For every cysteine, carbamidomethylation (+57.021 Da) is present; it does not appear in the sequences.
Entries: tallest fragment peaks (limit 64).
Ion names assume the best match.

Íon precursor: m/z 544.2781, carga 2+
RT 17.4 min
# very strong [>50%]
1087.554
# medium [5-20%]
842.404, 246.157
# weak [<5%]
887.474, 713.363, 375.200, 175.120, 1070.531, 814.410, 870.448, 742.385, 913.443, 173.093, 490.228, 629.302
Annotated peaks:
173.09	a2
175.12	y1
246.16	y2
375.20	y3
490.23	y4
629.30	y5-NH3
713.36	b6
742.39	y6-NH3
814.41	a7
842.40	b7
870.45	y7-NH3
887.47	y7
913.44	b8
1087.55	precursor
Best candidate: AEQLRDEAR
How sure: 99%
Mods: none
Formula: C43H74N16O17
Calculated mass: 1086.5418 Da
Precursor error: -0.1 ppm
Organism: Homo sapiens
Neutral mass: 1086.542 Da
Order not fixed by the main ion series: A1-E2, Q3-R5

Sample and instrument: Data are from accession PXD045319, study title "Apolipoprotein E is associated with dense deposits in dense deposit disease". Sample origin: Homo sapiens. Experimental condition: material: laser-microdissected glomeruli (FFPE kidney biopsy); clinical group: C3 glomerulonephritis. The proteins underwent trypsin digestion.